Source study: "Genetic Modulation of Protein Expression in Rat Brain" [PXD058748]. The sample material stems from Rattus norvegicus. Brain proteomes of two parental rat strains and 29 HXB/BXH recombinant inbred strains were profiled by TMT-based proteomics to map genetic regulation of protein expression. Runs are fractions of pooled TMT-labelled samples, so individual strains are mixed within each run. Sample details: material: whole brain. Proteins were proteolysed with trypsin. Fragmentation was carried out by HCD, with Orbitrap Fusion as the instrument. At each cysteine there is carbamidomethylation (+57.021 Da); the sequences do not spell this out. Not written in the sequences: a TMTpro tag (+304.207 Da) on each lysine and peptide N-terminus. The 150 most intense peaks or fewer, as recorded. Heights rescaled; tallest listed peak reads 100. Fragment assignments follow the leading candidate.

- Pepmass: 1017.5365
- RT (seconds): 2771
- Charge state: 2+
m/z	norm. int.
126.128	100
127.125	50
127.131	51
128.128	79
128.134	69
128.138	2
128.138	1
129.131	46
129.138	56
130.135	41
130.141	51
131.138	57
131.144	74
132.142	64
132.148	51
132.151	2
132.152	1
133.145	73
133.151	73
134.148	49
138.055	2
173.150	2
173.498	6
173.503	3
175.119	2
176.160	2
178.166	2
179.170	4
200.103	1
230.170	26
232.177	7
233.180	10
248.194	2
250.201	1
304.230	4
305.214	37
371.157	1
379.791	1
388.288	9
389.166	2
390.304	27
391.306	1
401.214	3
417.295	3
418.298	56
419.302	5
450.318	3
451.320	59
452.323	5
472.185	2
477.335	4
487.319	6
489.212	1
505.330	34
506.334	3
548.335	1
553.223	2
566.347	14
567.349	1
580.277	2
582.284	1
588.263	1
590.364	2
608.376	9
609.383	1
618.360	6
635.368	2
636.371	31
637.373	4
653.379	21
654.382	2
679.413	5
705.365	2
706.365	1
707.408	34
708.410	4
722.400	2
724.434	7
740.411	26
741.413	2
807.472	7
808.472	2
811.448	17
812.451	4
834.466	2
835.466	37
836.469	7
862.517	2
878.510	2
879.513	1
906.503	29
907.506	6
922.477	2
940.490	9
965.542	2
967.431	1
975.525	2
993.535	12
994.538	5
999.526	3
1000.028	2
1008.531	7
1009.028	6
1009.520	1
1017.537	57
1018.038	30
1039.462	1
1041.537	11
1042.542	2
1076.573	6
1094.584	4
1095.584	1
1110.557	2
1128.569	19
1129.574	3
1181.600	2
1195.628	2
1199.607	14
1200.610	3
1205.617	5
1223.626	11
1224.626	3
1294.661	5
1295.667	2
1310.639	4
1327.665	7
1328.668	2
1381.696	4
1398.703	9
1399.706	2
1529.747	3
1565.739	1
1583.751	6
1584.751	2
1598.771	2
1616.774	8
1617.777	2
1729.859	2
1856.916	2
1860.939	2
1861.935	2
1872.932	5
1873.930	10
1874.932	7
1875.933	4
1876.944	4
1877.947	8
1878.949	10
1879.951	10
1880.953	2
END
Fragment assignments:
* 451.320 = y1
* 566.347 = y2
* 653.379 = y3
* 740.411 = y4
* 811.448 = y5
* 940.490 = y6
* 1041.537 = y7
* 1128.569 = y8
* 1199.607 = y9
* 1327.665 = y10
* 1398.703 = y11
* 1529.747 = y12
* 1616.774 = y13
* 418.298 = b1
* 505.330 = b2
* 636.371 = b3
* 707.408 = b4
* 835.466 = b5
* 906.503 = b6
* 993.535 = b7
* 1094.584 = b8
* 1223.626 = b9
* 1294.661 = b10
* 1381.696 = b11
* 1583.751 = b13
* 548.335 = y2-H2O
* 635.368 = y3-H2O
* 722.400 = y4-H2O
* 922.477 = y6-H2O
* 1110.557 = y8-H2O
* 1181.600 = y9-H2O
* 1310.639 = y10-NH3
* 1598.771 = y13-H2O
* 487.319 = b2-H2O
* 618.360 = b3-H2O
* 975.525 = b7-H2O
* 1076.573 = b8-H2O
* 1205.617 = b9-H2O
* 1565.739 = b13-H2O
* 390.304 = a1
* 477.335 = a2
* 608.376 = a3
* 679.413 = a4
* 807.472 = a5
* 878.510 = a6
* 965.542 = a7
* 1195.628 = a9
* 1008.531 = precursor-H2O++
* 1017.537 = precursor++
* 200.103 = int AQ
* 389.166 = int ASTE
* 305.214 = whole tag
* 126.128 = reporter ion
* 127.125 = reporter ion
* 127.131 = reporter ion
* 128.128 = reporter ion
* 128.134 = reporter ion
* 128.138 = reporter ion
* 128.138 = reporter ion
* 129.131 = reporter ion
* 129.138 = reporter ion
* 130.135 = reporter ion
* 130.141 = reporter ion
* 131.138 = reporter ion
* 131.144 = reporter ion
* 132.142 = reporter ion
* 132.148 = reporter ion
* 132.151 = reporter ion
* 132.152 = reporter ion
* 133.145 = reporter ion
* 133.151 = reporter ion
* 134.148 = reporter ion
* 391.306 = a1 iso1
* 419.302 = b1 iso1
* 452.323 = y1 iso1
* 506.334 = b2 iso1
* 567.349 = y2 iso1
* 609.383 = a3 iso1
* 637.373 = b3 iso1
* 654.382 = y3 iso1
* 708.410 = b4 iso1
* 741.413 = y4 iso1
* 808.472 = a5 iso1
* 812.451 = y5 iso1
* 836.469 = b5 iso1
* 879.513 = a6 iso1
* 907.506 = b6 iso1
* 994.538 = b7 iso1
* 1009.028 = precursor-H2O++ iso1
* 1018.038 = precursor++ iso1
* 1042.542 = y7 iso1
* 1095.584 = b8 iso1
* 1129.574 = y8 iso1
* 1200.610 = y9 iso1
* 1224.626 = b9 iso1
* 1295.667 = b10 iso1
* 1328.668 = y10 iso1
* 1399.706 = y11 iso1
* 1584.751 = b13 iso1
* 1617.777 = y13 iso1
Assignment: LSMAQASTEASSDK 99%
Formula: C72[13C]14H146N18[15N]4O31S | Precursor mass error: -0.6 ppm | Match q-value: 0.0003 | Species: Rattus norvegicus | Neutral mass: 2033.058 Da | Stretches of unproven order: none